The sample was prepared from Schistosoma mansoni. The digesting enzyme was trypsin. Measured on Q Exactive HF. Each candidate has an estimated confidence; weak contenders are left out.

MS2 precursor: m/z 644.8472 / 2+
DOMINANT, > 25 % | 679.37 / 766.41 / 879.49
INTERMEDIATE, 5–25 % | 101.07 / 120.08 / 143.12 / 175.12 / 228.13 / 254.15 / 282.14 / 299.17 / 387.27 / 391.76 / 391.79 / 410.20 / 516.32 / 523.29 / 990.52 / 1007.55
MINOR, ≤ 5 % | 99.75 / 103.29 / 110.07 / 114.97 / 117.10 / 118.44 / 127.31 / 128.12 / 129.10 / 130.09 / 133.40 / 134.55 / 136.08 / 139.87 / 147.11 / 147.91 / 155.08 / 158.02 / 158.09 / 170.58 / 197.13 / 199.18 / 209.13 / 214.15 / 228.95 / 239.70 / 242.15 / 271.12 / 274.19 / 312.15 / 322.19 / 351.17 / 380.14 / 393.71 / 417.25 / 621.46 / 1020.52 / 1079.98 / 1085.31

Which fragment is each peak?
y1: 175.12
y2: 274.19
y3: 387.27
y4: 516.32
y5: 679.37
y6: 766.41
y7: 879.49
y8: 1007.55
b3: 282.14
b4: 410.20
b5: 523.29
y1-NH3: 158.09
y8-NH3: 990.52
a2: 155.08
a3: 254.15
internal-QL-CO: 214.15
internal-VQ: 228.13
internal-QL: 242.15
internal-AVQ: 299.17
internal-SYE: 380.14
Imm-Q: 101.07
Imm-Y: 136.08

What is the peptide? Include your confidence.
1) [Gln->pyro-Glu]-QAVQLSYELVR, near certain

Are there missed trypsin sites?
No.

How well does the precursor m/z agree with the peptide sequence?
The expected m/z is 644.8484, making the error -1.9 ppm.